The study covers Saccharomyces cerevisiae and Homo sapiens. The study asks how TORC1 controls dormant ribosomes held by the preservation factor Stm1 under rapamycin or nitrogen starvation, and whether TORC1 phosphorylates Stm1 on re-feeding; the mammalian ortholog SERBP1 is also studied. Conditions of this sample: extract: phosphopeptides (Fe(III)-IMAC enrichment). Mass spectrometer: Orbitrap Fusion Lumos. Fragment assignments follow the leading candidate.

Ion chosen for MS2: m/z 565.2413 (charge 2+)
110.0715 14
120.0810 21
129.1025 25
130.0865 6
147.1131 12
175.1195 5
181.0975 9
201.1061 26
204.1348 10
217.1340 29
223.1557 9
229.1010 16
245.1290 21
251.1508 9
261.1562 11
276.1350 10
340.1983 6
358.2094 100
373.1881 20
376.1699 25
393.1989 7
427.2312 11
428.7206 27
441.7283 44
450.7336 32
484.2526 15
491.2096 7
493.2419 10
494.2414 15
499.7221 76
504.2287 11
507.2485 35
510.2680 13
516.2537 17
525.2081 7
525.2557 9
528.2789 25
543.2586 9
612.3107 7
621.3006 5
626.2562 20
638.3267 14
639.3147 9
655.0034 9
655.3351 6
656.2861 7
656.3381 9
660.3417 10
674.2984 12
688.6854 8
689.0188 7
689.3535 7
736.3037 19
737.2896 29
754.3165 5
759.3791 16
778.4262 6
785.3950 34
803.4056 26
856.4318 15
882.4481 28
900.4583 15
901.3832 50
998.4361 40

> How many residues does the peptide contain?
A total of 10 residues.

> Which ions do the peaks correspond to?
[(147.1131, "y1"), (204.1348, "y2"), (261.1562, "y3"), (358.2094, "y4"), (525.2081, "y5"), (626.2562, "y6"), (754.3165, "y7"), (901.3832, "y8"), (998.4361, "y9"), (499.7221, "y9(2+)"), (229.1010, "b2"), (376.1699, "b3"), (504.2287, "b4"), (129.1025, "y1-18"), (130.0865, "y1-17"), (340.1983, "y4-18"), (427.2312, "y5-98"), (528.2789, "y6-98"), (656.3381, "y7-98"), (736.3037, "y7-18"), (737.2896, "y7-17"), (803.4056, "y8-98"), (900.4583, "y9-98"), (450.7336, "y9-98(2+)"), (491.2096, "y9-17(2+)"), (674.2984, "b6-98"), (201.1061, "a2"), (516.2537, "precursor-98(2+)"), (217.1340, "internal PF-28"), (245.1290, "internal PF"), (276.1350, "internal FQ"), (373.1881, "internal PFQ"), (120.0810, "immonium F")]

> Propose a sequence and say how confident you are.
MPFQTS(ph)PGGK
Confidence: 0.99

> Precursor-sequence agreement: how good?
The mass error is +0.5 ppm, as the calculated m/z is 565.2410.

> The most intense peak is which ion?
The peak at m/z 358.2094 comes from y4, that is, the last 4 residues (PGGK), charge 1+.